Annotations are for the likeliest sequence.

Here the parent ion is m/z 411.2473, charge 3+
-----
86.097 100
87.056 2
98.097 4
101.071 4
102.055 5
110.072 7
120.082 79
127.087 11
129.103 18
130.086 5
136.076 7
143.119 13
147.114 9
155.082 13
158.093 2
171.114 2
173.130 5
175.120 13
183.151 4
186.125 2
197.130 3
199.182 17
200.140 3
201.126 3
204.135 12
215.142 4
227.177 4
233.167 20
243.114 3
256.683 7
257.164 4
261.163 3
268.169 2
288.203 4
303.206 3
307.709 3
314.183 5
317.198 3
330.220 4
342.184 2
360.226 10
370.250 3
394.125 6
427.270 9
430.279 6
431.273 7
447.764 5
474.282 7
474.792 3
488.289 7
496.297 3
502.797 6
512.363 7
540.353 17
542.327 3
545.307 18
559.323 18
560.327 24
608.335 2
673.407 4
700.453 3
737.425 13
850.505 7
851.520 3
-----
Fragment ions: [(86.10, "imm L/I"), (87.06, "a2"), (120.08, "imm F"), (129.10, "y1-H2O"), (130.09, "y1-NH3"), (143.12, "internal IG-CO"), (147.11, "y1"), (171.11, "internal IG"), (186.13, "y2-H2O"), (200.14, "internal GK[Methyl]"), (204.14, "y2"), (233.17, "internal LF-CO"), (257.16, "b3"), (261.16, "internal LF"), (303.21, "y3"), (360.23, "y4"), (370.25, "b4"), (427.27, "b5"), (488.29, "y6"), (540.35, "b6"), (545.31, "y7")]
Best candidate: GGK[Methyl]IGLFGGAGVGK - strong
PTMs: methylation on K3; Mass error: +9.4 ppm; Explained intensity: 56%; Cleavages seen: 10 of 13; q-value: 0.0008; From protein: ATP synthase F(1) complex subunit beta, mitochondrial (ATP5F1B, P06576); Position in protein: 199-212

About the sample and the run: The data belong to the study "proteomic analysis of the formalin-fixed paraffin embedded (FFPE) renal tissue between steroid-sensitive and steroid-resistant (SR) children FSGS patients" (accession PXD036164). The sample comes from Homo sapiens. The protein sample was treated with trypsin for digestion. For these measurements the instrument was Q Exactive HF and fragmentation was done by HCD.